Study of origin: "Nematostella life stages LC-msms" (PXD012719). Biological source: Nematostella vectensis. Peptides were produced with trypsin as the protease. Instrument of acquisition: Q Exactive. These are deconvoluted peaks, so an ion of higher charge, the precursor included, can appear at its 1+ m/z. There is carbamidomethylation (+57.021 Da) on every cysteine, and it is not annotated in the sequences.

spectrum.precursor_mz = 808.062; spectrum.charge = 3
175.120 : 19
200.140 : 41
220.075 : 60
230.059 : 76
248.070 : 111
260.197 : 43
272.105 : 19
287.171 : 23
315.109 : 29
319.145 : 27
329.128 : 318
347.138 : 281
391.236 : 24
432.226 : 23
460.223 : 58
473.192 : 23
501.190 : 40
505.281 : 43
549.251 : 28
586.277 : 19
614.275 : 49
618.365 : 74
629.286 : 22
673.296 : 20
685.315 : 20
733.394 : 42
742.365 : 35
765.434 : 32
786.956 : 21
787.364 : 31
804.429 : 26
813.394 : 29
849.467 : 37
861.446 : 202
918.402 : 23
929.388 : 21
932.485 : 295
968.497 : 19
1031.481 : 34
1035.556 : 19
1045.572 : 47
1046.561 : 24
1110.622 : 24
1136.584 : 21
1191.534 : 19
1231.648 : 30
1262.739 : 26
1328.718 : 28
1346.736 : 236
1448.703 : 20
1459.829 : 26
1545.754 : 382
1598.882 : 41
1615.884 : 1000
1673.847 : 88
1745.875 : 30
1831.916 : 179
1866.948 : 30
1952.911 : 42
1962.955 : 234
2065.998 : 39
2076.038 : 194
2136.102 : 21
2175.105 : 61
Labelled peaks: 200.140 (internal AK), 220.075 (a2), 230.059 (b2-H2O), 248.070 (b2), 260.197 (y2), 287.171 (internal SAK), 319.145 (a3), 329.128 (b3-H2O), 347.138 (b3), 391.236 (y3), 432.226 (a4), 460.223 (b4), 501.190 (internal PGCW), 505.281 (y4), 614.275 (internal PGCWI), 618.365 (y5), 685.315 (internal PGCWIA), 733.394 (y6), 804.429 (y7), 861.446 (y8), 932.485 (y9), 1045.572 (y10), 1191.534 (b11), 1231.648 (y11), 1448.703 (y13), 1545.754 (y14), 1673.847 (y15), 1831.916 (y17), 1962.955 (y18), 2076.038 (y19), 2175.105 (y20)
Rank 1: CSVLMSAKPGCWIAGADINMLK
Confidence: 0.99
Formula: C104H172N28O30S4 | Explained intensity: 60% | Bond coverage: 17 of 21 | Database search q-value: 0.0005 | Order taken from the database: C1-S2, S6-A7, G10-C11, L21-K22